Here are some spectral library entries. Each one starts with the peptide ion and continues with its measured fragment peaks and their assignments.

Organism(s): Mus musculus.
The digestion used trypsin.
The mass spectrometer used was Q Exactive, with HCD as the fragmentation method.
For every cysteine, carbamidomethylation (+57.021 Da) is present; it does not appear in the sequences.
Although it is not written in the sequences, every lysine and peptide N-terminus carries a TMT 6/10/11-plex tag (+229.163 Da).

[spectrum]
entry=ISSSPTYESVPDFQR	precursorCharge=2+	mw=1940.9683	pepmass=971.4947
| Mass | Abund | Annotation |
| --- | --- | --- |
| 110.072 | 3 |  |
| 112.088 | 1 | imm R-NH3 |
| 116.071 | 3 |  |
| 120.081 | 12 | imm F |
| 136.076 | 8 | imm Y |
| 158.093 | 6 | y1-NH3 |
| 165.102 | 3 |  |
| 173.150 | 3 |  |
| 175.119 | 26 | y1 |
| 176.160 | 6 |  |
| 186.153 | 7 |  |
| 188.160 | 9 |  |
| 213.087 | 9 | internal PD |
| 226.119 | 3 |  |
| 230.171 | 100 | whole tag |
| 259.108 | 3 |  |
| 268.141 | 2 |  |
| 276.135 | 7 | internal FQ |
| 286.152 | 5 | y2-NH3 |
| 315.260 | 28 | a1 |
| 343.255 | 29 | b1 |
| 360.155 | 4 | internal PDF |
| 376.276 | 5 |  |
| 377.182 | 3 |  |
| 402.292 | 3 | a2 |
| 415.209 | 3 |  |
| 416.194 | 3 |  |
| 430.287 | 19 | b2 |
| 433.221 | 5 | y3-NH3 |
| 450.247 | 56 | y3 |
| 488.215 | 4 | internal PDFQ |
| 489.325 | 7 | a3 |
| 499.309 | 6 | b3-H2O |
| 517.319 | 18 | b3 |
| 548.246 | 3 | y4-NH3 |
| 560.236 | 3 |  |
| 576.356 | 11 | a4 |
| 586.342 | 7 | b4-H2O |
| 602.296 | 3 |  |
| 604.351 | 15 | b4 |
| 613.308 | 1 |  |
| 645.299 | 9 | y5-NH3 |
| 662.327 | 14 | y5 |
| 784.441 | 3 | b6-H2O |
| 802.451 | 4 | b6 |
| 848.427 | 10 | y7 |
| 948.507 | 4 |  |
| 962.980 | 2 | parent-NH3(2+) |
| 963.492 | 3 |  |
| 965.510 | 3 | b7 |
| 977.466 | 3 | y8 |
| 1094.561 | 7 | b8 |
| 1163.583 | 5 | b9-H2O |
| 1181.589 | 5 | b9 |
| 1182.595 | 5 | b9 13C |
| 1262.643 | 3 | b10-H2O |
| 1281.657 | 2 |  |
| 1338.635 | 7 | y11 |
| 1426.668 | 3 |  |
| 1513.690 | 2 |  |
| 1599.722 | 4 | y14 |
| 1601.734 | 5 |  |
| 1784.836 | 2 |  |
| 1786.841 | 4 |  |
Confidence: 0.99